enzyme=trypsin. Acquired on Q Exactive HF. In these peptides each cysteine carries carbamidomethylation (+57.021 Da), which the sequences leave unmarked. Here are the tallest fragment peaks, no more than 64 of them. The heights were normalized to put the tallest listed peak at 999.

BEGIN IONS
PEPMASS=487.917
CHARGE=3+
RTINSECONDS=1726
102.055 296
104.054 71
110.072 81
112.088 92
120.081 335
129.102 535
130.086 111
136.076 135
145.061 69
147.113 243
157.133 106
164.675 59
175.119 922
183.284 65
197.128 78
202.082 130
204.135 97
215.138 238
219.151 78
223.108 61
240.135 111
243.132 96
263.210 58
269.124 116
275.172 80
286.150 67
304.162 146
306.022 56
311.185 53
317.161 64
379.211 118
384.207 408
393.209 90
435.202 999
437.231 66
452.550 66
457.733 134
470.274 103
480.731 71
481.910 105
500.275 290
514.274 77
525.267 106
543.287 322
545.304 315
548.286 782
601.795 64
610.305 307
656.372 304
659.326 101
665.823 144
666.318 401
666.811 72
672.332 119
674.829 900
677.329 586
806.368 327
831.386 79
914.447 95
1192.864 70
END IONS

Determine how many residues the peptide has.
Its length is 11 residues.

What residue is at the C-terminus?
Arginine, R.

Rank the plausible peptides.
IEREKEELMER
Confidence in the match: 0.99
Also possible: none

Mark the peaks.
102.06 is immonium E, 104.05 is immonium M, 112.09 is immonium R-NH3, 175.12 is y1+, 215.14 is a2+, 243.13 is b2+, 286.15 is y2-H2O+, 304.16 is y2+, 384.21 is b6-H2O++, 393.21 is b6++, 435.20 is y3+, 457.73 is b7++, 481.91 is prec-H2O+++, 514.27 is b8++, 543.29 is int(EREK), 548.29 is y4+, 601.80 is y9-NH3++, 610.31 is y9++, 656.37 is b5+, 659.33 is y5-H2O+, 665.82 is y10-H2O++, 666.32 is y10-NH3++, 674.83 is y10++, 677.33 is y5+, 806.37 is y6+, 914.45 is b7+

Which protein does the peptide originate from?
Moesin (MSN, P26038), residues 340 to 350 (shared; other genes: 1).

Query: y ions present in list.
y1, y2, y3, y4, y5, y6, y9 and y10.

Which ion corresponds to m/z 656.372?
m/z 656.372 = b5+; the first 5 residues (IEREK), charge 1+.

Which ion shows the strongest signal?
The signal at m/z 435.202 is annotated y3+: the last 3 residues (MER), charge 1+.